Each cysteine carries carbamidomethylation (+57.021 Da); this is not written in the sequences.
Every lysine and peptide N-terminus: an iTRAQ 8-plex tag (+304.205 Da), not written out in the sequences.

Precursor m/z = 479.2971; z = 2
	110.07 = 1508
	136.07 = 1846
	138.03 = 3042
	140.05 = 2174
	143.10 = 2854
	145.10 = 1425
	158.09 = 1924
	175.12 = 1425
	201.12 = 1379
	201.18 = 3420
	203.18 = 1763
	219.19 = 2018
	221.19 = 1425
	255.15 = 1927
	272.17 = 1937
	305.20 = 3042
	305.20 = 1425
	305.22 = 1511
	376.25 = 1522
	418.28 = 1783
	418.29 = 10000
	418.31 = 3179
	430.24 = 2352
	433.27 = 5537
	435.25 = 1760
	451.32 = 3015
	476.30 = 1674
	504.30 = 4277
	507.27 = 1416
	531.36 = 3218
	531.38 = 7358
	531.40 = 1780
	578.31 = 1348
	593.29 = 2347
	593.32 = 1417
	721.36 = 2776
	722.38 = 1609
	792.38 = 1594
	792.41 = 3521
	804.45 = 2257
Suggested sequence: GAPGVPR (probable)
PTMs: only the fixed ones
Molecular formula: C35[13C]7H72N13[15N]O11
Monoisotopic mass: 956.5710 Da
Error: +9.0 ppm
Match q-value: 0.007
Protein match: Uncharacterized protein (Ahy_A03g016262, A0A445E2R4)
Position in protein: 86-92
Protein's organism: Arachis hypogaea
Precursor neutral mass: 956.580 Da
Residues the ladder does not order: G1-A2, P3-V5
Interpreted peaks: 158.09 y1-NH3, 175.12 y1, 255.15 y2-NH3, 272.17 y2, 433.27 b2

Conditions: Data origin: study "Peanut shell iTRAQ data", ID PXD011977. The sample under study is from Arachis hypogaea. Conditions of this sample: run type: fraction series; material: shell; extract: high-pH reversed-phase peptide fraction; itraq channels: mixed treatment conditions. Proteins were subjected to digestion with trypsin. Instrument: TripleTOF 5600.